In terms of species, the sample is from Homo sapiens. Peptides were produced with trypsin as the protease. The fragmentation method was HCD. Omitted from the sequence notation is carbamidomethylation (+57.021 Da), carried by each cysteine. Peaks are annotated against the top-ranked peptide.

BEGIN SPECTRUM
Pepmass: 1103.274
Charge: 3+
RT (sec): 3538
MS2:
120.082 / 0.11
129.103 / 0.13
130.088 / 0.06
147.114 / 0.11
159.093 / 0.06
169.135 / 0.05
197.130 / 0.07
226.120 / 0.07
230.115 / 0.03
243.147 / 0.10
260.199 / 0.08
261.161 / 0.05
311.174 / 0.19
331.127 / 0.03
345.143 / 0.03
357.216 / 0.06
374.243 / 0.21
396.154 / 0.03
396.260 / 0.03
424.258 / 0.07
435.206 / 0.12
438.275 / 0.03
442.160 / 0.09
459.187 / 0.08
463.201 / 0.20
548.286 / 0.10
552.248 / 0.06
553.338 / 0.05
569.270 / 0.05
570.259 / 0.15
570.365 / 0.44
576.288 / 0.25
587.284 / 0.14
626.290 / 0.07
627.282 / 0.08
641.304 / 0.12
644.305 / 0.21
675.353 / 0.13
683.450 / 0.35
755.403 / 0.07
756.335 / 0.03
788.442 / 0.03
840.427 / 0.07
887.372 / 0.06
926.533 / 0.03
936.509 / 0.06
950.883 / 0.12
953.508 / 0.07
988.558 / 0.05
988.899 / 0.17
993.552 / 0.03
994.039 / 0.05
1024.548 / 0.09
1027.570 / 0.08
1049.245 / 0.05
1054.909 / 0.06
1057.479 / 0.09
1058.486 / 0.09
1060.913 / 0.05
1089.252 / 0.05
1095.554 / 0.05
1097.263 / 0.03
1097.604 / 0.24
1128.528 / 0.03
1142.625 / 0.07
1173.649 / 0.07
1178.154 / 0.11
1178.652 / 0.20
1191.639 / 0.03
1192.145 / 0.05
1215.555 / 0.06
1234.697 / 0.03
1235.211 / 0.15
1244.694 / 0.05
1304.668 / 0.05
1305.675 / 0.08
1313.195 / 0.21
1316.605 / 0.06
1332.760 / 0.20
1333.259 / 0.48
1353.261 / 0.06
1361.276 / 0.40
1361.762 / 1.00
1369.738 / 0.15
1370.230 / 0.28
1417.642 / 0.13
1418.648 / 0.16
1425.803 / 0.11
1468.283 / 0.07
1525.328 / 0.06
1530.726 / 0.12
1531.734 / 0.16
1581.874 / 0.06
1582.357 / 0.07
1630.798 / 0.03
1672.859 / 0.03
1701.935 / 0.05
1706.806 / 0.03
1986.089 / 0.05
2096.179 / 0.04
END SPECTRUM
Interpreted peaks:
- 147.114: y1
- 260.199: y2
- 374.243: y3
- 570.365: y5
- 683.450: y6
- 926.533: y8
- 1142.625: y20++
- 1178.154: y21++
- 1234.697: y22++
- 1332.760: y24++
- 1361.276: y25++
- 230.115: b3
- 345.143: b4
- 459.187: b5
- 587.284: b6
- 644.305: b7
- 840.427: b9
- 953.508: b10
- 1024.548: b11
- 1191.639: b23++
- 1313.195: b25++
- 1369.738: b26++
- 129.103: y1-H2O
- 130.088: y1-NH3
- 357.216: y3-NH3
- 553.338: y5-NH3
- 1581.874: y29-NH3++
- 442.160: b5-NH3
- 569.270: b6-H2O
- 570.259: b6-NH3
- 626.290: b7-H2O
- 627.282: b7-NH3
- 1304.668: b25-NH3++
- 1097.263: precursor-H2O+++
- 1097.604: precursor-NH3+++
- 311.174: int(PVN)
- 331.127: int(TDN)
- 424.258: int(LPVN)
- 120.082: immonium F
- 159.093: immonium W
- 1178.652: y21++ iso1
- 1192.145: b23++ iso1
- 1333.259: y24++ iso1
- 1370.230: b26++ iso1
Assignment: GATDNKGPVLAWINAVSAFRALEQDLPVNIK
ID confidence: 90%
Calculated monoisotopic mass: 3306.7725 Da | Bond coverage: 14 of 30 | Protein match: Beta-Ala-His dipeptidase (CNDP1, Q96KN2)